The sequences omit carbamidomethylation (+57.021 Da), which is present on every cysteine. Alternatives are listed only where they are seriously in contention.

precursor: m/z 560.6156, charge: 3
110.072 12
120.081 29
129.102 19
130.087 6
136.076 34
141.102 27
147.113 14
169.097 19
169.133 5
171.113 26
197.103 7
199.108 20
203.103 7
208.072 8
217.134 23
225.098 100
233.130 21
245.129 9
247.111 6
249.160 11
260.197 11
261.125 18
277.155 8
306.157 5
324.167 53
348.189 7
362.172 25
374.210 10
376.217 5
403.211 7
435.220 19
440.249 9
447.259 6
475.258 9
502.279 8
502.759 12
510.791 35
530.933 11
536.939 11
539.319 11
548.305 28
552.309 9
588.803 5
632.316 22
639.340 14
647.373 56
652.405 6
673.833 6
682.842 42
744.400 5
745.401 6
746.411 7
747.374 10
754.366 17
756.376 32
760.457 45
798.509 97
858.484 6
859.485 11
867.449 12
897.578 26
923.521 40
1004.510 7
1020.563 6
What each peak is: y2+ 247.111 | y3+ 403.211 | y4+ 502.279 | y5+ 639.340 | y6+ 754.366 | y7+ 867.449 | y8+ 1004.510 | y8++ 502.759 | y10++ 588.803 | y11++ 632.316 | y12++ 682.842 | y13++ 756.376 | y14+++ 536.939 | b2+ 169.097 | y12-H2O++ 673.833 | y13-H2O++ 747.374 | a2+ 141.102 | imm(H) 110.072 | imm(F) 120.081
Proposed peptide: APFTSATHLDHVRPM 99%
Modifications: none
Molecular formula: C74H114N22O21S
Mass error: +0.0 ppm
Bond coverage: 12 of 14
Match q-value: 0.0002
Precursor neutral mass: 1678.825 Da
Termini: one end was not made by the enzyme

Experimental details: Sample details: organism: Gallus gallus; fraction: high-pH fraction 7. Protein cleavage by trypsin. Instrument used: Q Exactive. Fragmentation used: HCD.